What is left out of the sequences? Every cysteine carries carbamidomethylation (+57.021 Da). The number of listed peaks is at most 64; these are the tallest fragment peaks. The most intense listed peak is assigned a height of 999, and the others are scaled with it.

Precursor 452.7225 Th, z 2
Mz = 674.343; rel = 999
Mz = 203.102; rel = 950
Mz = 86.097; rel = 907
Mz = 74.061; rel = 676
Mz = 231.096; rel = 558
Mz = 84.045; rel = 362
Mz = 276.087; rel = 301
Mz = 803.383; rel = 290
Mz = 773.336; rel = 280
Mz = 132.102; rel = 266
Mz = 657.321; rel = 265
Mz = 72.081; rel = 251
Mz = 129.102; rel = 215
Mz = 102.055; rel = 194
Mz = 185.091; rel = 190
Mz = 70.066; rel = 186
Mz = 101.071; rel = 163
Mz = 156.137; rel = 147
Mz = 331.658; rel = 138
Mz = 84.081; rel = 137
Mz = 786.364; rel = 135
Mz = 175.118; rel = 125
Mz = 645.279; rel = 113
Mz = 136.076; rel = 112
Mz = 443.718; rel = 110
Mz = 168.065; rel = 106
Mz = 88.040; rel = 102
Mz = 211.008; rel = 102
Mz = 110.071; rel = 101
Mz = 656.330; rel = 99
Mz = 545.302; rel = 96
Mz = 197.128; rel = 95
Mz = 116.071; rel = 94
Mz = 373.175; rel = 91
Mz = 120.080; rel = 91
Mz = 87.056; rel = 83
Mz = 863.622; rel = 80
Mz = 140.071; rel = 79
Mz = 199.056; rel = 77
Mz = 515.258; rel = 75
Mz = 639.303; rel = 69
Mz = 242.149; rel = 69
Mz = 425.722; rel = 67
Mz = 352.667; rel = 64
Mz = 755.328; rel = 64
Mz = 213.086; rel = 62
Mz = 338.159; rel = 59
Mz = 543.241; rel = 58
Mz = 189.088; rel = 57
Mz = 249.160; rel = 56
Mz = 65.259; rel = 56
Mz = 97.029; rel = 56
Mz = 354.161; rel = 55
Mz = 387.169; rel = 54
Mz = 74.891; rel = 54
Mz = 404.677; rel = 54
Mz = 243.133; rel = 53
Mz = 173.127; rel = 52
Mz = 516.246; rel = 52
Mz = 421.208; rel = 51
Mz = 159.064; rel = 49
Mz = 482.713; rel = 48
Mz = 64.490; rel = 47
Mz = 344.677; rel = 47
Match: TEEREQI
Confidence in the match: 0.99
Could also be: none
Calculated monoisotopic mass: 903.4298 Da
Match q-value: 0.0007
Observed mass: 903.430 Da
Order taken from the database: none
Assigned peaks: 74.06 a1, 84.05 immonium E-H2O, 86.10 immonium L/I, 101.07 immonium Q, 102.06 immonium E, 132.10 y1, 203.10 a2, 213.09 b2-H2O, 231.10 b2, 242.15 y2-H2O, 243.13 y2-NH3, 387.17 b6^2, 443.72 precursor-H2O^2, 516.25 b4, 545.30 y4, 645.28 b5, 656.33 y5-H2O, 657.32 y5-NH3, 674.34 y5, 755.33 b6-H2O, 773.34 b6, 786.36 y6-NH3, 803.38 y6

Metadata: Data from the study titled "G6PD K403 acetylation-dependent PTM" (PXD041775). The analysed material came from Homo sapiens. Sample details: strain: HEK293T; material: immunoprecipitated Flag-tagged G6PD (gel band); extract: anti-Flag immunoprecipitation, in-gel tryptic digest. The peptides result from digestion with trypsin. Instrument and fragmentation method: Q Exactive, HCD.